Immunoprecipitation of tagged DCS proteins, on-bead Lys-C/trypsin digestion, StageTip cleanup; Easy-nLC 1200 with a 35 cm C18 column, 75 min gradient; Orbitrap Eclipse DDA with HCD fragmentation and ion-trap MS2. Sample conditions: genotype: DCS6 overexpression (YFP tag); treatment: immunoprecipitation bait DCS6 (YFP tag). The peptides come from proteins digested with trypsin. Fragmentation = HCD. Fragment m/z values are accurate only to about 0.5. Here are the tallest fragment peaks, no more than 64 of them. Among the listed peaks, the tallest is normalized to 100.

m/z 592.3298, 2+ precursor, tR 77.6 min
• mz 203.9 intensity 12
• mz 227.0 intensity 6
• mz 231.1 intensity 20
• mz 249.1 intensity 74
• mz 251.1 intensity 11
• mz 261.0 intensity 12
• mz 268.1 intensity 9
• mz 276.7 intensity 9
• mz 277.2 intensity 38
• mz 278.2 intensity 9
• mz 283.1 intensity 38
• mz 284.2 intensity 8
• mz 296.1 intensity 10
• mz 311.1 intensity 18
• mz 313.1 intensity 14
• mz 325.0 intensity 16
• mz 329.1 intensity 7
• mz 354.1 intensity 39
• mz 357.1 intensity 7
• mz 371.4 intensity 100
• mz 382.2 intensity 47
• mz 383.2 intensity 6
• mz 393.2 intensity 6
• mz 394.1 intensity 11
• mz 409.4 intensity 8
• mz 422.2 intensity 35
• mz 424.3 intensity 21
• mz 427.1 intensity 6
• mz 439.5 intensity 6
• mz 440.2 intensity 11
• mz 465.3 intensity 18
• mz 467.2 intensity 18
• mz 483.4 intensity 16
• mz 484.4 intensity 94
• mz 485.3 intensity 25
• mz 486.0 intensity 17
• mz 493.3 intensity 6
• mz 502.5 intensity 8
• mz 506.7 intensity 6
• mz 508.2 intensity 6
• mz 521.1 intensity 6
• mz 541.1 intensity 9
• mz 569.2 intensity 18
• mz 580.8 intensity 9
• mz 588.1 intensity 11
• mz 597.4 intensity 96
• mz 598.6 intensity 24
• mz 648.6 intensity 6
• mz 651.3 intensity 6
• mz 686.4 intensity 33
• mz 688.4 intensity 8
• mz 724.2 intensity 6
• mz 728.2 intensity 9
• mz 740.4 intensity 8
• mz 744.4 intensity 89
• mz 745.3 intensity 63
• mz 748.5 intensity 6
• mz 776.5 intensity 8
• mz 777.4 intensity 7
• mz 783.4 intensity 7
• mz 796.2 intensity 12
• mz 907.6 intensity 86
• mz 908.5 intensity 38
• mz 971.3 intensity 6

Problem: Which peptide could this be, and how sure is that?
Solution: EFYFLLPVR
Estimated confidence: near certain

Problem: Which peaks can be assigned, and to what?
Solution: 249.1 is a2; 277.2 is b2; 371.4 is y3; 422.2 is b3-H2O; 440.2 is b3; 484.4 is y4; 485.3 is y4 M+1; 569.2 is b4-H2O; 597.4 is y5; 744.4 is y6; 907.6 is y7; 908.5 is y7 M+1

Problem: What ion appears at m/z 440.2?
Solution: It is b3 at m/z 440.2: the first 3 residues (EFY), charge 1+.